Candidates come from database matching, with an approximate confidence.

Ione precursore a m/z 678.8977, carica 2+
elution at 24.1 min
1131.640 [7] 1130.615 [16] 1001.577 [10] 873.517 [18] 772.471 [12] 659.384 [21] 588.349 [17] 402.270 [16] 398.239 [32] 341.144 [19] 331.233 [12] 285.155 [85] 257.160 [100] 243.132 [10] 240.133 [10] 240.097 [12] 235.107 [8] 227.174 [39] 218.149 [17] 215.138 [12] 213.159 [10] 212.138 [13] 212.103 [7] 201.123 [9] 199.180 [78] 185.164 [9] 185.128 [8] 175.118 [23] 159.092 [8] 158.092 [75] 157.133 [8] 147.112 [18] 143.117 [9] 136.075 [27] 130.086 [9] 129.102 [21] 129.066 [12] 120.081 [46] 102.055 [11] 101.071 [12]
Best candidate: LLEQTLAWALAK
Chance of being right: 99%
PTMs: none; Mass error: -0.3 ppm; Share of listed intensity explained: 39%; Bond coverage: 10 of 11; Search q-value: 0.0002; Precursor neutral mass: 1355.781 Da; Order not fixed by the main ion series: none
Annotated peaks:
199.180  a2
227.174  b2
129.102  y1-H2O
659.384  y6
147.112  y1
873.517  y8
588.349  y5
218.149  y2
402.270  y4
1130.615  y10
331.233  y3
772.471  y7
101.071  Q immonium
102.055  E immonium
1001.577  y9
201.123  y2-NH3
130.086  y1-NH3
159.092  W immonium

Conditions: Proteolytic enzyme: trypsin. The fragmentation method was HCD, and the measurements were made on Q Exactive HF.